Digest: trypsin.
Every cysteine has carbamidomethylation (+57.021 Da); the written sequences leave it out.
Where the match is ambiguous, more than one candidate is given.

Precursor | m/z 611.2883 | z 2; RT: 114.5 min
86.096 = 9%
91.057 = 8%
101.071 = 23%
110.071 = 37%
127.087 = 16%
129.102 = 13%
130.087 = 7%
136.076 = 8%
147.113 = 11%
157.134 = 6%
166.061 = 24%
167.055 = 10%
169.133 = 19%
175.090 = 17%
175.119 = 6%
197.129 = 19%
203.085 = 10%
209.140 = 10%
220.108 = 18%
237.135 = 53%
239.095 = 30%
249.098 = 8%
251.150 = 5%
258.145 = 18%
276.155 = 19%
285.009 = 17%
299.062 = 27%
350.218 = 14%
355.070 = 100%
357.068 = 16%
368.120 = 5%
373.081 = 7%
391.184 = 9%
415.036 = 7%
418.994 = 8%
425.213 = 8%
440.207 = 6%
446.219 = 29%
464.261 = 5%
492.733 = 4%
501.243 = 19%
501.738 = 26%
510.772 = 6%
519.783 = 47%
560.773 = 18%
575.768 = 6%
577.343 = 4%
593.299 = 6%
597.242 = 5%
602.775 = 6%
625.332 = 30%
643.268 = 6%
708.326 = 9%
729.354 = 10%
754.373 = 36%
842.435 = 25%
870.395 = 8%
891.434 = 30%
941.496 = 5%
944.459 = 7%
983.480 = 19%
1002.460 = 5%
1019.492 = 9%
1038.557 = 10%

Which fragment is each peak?
m/z 175.119: y1 +R
m/z 425.213: y3 +YS
m/z 625.332: y5 +SL
m/z 754.373: y6 +E
m/z 891.434: y7 +H
m/z 446.219: y7²⁺
m/z 1019.492: y8 +Q
m/z 575.768: y9²⁺ +M
m/z 203.085: b2 +AM
m/z 597.242: b5 +QHE
m/z 1002.460: y8-NH3
m/z 501.243: y8-H2O²⁺
m/z 501.738: y8-NH3²⁺
m/z 175.090: a2
m/z 602.775: precursor-NH3²⁺
m/z 86.096: imm L/I
m/z 101.071: imm Q
m/z 110.071: imm H
m/z 136.076: imm Y

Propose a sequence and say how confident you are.
AMQHESLYSR
Confidence in the match: 99%
Likely also present: VHLNLHDDEK, 2+, precursor 610.31. Ions: y1 147.113, b2 237.135, y2 276.155, b3 350.218, y3 391.184, b4 464.261, b5 577.343, y5 643.268, y7 870.395, b8 944.459, y8 983.480